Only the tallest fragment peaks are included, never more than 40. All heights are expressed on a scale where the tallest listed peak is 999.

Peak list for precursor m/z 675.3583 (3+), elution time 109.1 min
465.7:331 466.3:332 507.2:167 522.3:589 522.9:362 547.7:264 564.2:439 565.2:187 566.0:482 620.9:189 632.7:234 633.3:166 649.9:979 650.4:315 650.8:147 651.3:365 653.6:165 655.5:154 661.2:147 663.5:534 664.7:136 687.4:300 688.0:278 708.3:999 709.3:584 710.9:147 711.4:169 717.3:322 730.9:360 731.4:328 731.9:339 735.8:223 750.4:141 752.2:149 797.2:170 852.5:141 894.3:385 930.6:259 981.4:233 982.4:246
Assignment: [+304.2071]-LTLQGIISWGSGC[+57.0215]GDR - near certain
Formula: C81[13C]7H143N23[15N]2O27S
Calculated mass: 2023.0482 Da
Share of listed intensity explained: 50%
Bonds covered: 8 of 15
Measured neutral mass: 2023.053 Da
Order not shown by the fragments: L1-Q4, G5-I6, C13-R16
Interpreted peaks:
507.2,y4
547.7,y10++
564.2,y5
565.2,y5 M+1
566.0,b8++
632.7,y12++
649.9,b9-H2O++
651.3,y6
687.4,b10++
708.3,y7
709.3,y7 M+1
730.9,b11++
894.3,y8
930.6,b6
981.4,y9

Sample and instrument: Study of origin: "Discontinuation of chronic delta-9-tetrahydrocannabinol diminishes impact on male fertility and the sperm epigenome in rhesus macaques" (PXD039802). The sample was obtained from Macaca mulatta. Protease: trypsin. Run on Orbitrap Fusion. Fragment masses are of low resolution, good to about 0.5 m/z.